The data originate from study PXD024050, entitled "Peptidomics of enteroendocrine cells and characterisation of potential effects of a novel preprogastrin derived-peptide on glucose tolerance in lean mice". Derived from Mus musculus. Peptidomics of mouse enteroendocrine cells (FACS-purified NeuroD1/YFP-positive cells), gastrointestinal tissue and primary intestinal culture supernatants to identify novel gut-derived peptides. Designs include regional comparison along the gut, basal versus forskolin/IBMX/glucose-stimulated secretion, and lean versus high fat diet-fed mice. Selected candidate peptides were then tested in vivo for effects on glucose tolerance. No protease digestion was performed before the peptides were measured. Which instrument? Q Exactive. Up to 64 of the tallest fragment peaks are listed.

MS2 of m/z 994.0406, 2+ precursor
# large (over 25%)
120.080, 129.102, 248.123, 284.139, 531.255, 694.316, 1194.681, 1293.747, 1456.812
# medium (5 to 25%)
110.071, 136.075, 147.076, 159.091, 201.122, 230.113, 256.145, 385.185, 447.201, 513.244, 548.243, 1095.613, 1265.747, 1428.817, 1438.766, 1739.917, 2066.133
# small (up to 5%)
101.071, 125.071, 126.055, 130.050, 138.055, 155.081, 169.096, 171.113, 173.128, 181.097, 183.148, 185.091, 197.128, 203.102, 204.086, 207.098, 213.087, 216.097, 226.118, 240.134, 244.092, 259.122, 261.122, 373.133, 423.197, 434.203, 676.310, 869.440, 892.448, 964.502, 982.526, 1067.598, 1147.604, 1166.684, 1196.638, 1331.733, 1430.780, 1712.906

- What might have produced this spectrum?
  EVGGEALGRLLVVYPWTQ, 0.95

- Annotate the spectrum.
  1456.812 [b14], 531.255 [y4], 1293.747 [b13], 694.316 [y5], 1194.681 [b12], 284.139 [int PW], 248.123 [y2], 1428.817 [a14], 136.075 [imm. Y], 1265.747 [a13], 385.185 [int PWT], 513.244 [y4-H2O], 1095.613 [b11], 159.091 [imm. W], 256.145 [int PW-CO], 147.076 [y1], 230.113 [y2-H2O], 201.122 [a2], 447.201 [int YPW], 434.203 [y3], 1166.684 [a12], 982.526 [b10], 261.122 [int YP], 101.071 [imm. Q], 130.050 [y1-NH3], 1331.733 [y11], 869.440 [b9], 676.310 [y5-H2O], 892.448 [y7], 244.092 [int GGE], 171.113 [int LG]

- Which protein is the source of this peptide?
  Hemoglobin subunit beta-2 (Hbb-b2, P02089), residues 23 to 40 (shared; other genes: 8).

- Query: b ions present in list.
  b9, b10, b11, b12, b13 and b14.

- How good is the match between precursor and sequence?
  Computed m/z 994.0360, giving +4.6 ppm error.

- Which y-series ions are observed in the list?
  y1, y2, y3, y4, y5, y7 and y11.